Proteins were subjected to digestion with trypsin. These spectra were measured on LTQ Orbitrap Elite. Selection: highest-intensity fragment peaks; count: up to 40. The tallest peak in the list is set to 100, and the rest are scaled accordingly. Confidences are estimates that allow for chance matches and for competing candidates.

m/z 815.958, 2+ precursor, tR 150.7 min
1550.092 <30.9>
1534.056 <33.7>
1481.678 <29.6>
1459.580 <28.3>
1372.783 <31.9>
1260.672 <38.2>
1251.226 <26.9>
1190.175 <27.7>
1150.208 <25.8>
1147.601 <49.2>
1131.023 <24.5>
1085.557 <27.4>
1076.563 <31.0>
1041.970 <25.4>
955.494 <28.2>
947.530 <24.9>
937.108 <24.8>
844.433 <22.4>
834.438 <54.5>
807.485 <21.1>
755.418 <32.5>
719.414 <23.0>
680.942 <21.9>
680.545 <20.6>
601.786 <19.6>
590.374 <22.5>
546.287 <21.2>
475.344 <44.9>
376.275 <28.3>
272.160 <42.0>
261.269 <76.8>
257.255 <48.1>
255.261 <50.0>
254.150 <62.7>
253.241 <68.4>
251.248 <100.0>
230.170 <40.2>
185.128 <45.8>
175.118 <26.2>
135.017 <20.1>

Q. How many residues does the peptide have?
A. A total of 13 residues.

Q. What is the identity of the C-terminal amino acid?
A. Residue: lysine (K).

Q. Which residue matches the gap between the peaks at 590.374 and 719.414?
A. gap=129.040; residue=glutamate (E); residue mass=129.043

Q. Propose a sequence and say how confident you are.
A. {"LASVIAEIDEDVK[TMT6plex]": "near certain"}

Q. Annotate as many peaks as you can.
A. {"376.275": "y1", "475.344": "y2", "590.374": "y3", "719.414": "y4", "834.438": "y5", "947.530": "y6", "1076.563": "y7", "1147.601": "y8", "185.128": "b2", "272.160": "b3", "254.150": "b3-H2O", "230.170": "cleaved tag"}

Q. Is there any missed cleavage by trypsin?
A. Zero missed sites.

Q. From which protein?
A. Radial spoke head protein 9 homolog (MGAL_10B012726, A0A8B6GLW0), residues 182 to 194.

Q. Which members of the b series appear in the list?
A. b2 and b3.

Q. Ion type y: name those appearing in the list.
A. y1, y2, y3, y4, y5, y6, y7 and y8.